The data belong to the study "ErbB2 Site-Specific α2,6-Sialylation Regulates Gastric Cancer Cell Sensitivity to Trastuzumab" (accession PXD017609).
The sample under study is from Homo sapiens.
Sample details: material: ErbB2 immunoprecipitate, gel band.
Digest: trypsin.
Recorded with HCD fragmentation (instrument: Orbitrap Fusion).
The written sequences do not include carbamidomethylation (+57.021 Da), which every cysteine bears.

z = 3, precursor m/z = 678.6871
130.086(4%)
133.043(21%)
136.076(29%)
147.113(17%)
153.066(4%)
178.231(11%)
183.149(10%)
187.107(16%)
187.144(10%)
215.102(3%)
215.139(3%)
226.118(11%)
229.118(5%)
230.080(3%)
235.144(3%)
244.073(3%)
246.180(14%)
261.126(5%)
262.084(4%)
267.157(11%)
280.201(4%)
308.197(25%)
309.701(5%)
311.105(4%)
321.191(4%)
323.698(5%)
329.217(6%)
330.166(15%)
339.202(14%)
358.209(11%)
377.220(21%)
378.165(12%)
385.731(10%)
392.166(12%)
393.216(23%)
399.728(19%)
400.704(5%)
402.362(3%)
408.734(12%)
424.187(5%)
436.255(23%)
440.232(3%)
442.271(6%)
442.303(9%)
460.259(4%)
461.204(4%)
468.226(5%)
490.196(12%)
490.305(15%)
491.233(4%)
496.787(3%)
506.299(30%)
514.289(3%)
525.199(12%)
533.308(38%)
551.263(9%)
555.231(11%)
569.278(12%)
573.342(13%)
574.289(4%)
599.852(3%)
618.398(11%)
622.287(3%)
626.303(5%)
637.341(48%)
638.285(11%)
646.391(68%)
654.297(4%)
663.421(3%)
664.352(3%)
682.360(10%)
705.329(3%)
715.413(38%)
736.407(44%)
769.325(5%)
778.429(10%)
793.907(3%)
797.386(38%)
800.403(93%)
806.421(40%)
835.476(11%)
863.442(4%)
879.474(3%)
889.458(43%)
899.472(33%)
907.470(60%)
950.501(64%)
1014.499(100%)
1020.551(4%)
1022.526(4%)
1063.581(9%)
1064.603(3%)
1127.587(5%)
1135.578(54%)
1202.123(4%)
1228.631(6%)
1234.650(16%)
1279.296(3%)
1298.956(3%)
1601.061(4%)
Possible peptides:
1. LPQPPICTIDVYM[Oxidation]IMVK: 0.50
2. LPQPPICTIDVYMIM[Oxidation]VK: 0.35
3. PLQPPICTIDVYMIM[Oxidation]VK: 0.10
What each peak is (best match):
mz,ion
147.113,y1
246.180,y2
377.220,y3
490.305,y4
637.341,y5
800.403,y6
400.704,y6++
899.472,y7
1014.499,y8
1127.587,y9
1228.631,y10
339.202,b3
436.255,b4
533.308,b5
646.391,b6
806.421,b7
907.470,b8
1020.551,b9
1135.578,b10
1234.650,b11
130.086,y1-NH3
573.342,y5-CH4SO
736.407,y6-CH4SO
835.476,y7-CH4SO
950.501,y8-CH4SO
1063.581,y9-CH4SO
321.191,b3-H2O
889.458,b8-H2O
183.149,a2
618.398,a6
778.429,a7
879.474,a8
187.107,internal DV-CO
187.144,internal TI-CO
215.102,internal DV
215.139,internal TI
226.118,internal PQ
229.118,internal ID
244.073,internal CT-H2O
261.126,internal M[Oxidation]I
262.084,internal CT
308.197,internal PPI
311.105,internal YM[Oxidation]
330.166,internal TID
378.165,internal DVY
392.166,internal M[Oxidation]IM
424.187,internal YM[Oxidation]I
468.226,internal PPIC
490.196,internal CTID
491.233,internal M[Oxidation]IMV
525.199,internal DVYM[Oxidation]
555.231,internal YM[Oxidation]IM
569.278,internal PPICT
682.360,internal PPICTI
133.043,imm C(cam)
136.076,imm Y